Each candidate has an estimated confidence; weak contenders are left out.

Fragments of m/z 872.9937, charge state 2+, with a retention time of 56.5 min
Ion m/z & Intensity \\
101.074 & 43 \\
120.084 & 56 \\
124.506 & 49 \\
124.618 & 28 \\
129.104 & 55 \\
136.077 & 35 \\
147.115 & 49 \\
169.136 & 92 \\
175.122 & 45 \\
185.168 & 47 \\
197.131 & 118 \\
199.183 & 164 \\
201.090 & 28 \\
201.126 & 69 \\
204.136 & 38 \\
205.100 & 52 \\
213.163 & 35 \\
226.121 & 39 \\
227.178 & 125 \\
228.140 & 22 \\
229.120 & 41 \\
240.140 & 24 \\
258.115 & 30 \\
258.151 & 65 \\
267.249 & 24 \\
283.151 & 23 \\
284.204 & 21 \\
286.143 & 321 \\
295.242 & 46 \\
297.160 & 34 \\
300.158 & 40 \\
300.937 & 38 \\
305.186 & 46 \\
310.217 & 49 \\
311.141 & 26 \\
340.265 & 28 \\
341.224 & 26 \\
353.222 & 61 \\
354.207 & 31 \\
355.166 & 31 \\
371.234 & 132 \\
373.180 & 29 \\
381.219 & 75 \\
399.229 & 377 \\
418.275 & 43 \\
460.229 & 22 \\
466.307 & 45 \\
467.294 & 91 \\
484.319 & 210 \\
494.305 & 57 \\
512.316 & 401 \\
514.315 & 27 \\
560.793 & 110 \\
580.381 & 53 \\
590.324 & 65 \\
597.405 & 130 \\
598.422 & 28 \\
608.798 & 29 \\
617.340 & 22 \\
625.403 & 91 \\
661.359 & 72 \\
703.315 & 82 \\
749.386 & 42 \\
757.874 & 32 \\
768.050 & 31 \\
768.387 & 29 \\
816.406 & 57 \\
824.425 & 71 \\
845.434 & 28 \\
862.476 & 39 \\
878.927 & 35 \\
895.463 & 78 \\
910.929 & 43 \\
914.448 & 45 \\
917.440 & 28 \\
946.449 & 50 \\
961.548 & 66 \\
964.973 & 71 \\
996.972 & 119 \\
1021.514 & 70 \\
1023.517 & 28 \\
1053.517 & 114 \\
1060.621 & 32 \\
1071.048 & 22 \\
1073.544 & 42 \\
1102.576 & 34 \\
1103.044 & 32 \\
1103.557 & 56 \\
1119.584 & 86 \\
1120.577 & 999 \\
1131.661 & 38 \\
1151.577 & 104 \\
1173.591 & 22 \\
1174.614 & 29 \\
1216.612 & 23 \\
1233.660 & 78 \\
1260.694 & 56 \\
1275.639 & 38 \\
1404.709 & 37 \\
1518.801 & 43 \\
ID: LLN(+0.98)GLIPQAYAGDITGK 90%
PTMs: deamidation on N3; Calculated mass: 1743.9407 Da; Mass error: +18.4 ppm; Share of listed intensity explained: 58%; Bonds covered: 13 of 16; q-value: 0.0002; Neutral mass: 1743.973 Da
Peak identities: y1-H2O 129.104; Imm-Y 136.077; y1 147.115; a2 199.183; internal-LN(+0.98)-CO 201.126; y2 204.136; internal-PQ 226.121; b2 227.178; internal-LN(+0.98) 229.120; internal-LN(+0.98)G 286.143; internal-PQA 297.160; y3 305.186; a4 371.234; b4-H2O 381.219; b4 399.229; y4 418.275; a5 484.319; b5-H2O 494.305; b5 512.316; y11++ 560.793; y6 590.324; a6 597.405; y12++ 617.340; b6 625.403; y7 661.359; y8 824.425; y9 895.463; y10 1023.517; y11-H2O 1102.576; y11-NH3 1103.557; y11 1120.577; y12 1233.660; y15 1518.801

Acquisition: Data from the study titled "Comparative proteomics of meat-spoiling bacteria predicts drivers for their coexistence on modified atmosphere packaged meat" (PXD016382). Conditions of this sample: material: bacterial cells; medium: meat simulation medium; time: exponential growth phase. Proteolysis was carried out with trypsin. Precursors were fragmented using HCD; instrument: Q Exactive HF-X.